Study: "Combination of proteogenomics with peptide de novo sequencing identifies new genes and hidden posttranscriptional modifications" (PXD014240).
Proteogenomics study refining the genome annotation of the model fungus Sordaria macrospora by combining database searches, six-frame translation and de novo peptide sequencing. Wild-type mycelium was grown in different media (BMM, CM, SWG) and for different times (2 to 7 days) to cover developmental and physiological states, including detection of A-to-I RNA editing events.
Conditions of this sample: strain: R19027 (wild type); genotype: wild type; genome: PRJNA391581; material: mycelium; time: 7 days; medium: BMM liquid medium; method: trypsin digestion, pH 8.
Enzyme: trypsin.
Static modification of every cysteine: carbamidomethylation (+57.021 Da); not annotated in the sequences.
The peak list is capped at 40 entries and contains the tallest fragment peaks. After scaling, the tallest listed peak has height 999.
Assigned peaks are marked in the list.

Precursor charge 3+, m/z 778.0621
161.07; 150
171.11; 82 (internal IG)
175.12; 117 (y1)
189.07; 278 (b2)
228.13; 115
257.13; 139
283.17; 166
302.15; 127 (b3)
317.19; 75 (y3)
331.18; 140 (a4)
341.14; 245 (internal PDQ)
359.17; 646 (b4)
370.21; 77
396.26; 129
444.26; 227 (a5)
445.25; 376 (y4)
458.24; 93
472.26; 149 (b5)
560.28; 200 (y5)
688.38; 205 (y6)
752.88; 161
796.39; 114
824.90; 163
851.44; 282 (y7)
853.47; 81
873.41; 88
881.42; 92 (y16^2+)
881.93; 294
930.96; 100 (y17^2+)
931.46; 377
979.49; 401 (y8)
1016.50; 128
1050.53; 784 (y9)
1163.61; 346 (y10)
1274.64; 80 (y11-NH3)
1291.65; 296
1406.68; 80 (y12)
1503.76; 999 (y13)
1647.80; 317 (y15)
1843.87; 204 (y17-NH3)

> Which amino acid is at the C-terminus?
R (arginine).

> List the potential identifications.
GMIGIVNGSPDQLAQYKDQAAR
Confidence: 99%

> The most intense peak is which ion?
mz=1503.76; ion=y13; description=the last 13 residues (PDQLAQYKDQAAR), charge 1+

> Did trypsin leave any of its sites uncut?
The enzyme failed to cut after K17, giving a count of 1.

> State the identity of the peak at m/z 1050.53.
Ion: y9. m/z: 1050.53. Corresponds to the last 9 residues (AQYKDQAAR), charge 1+.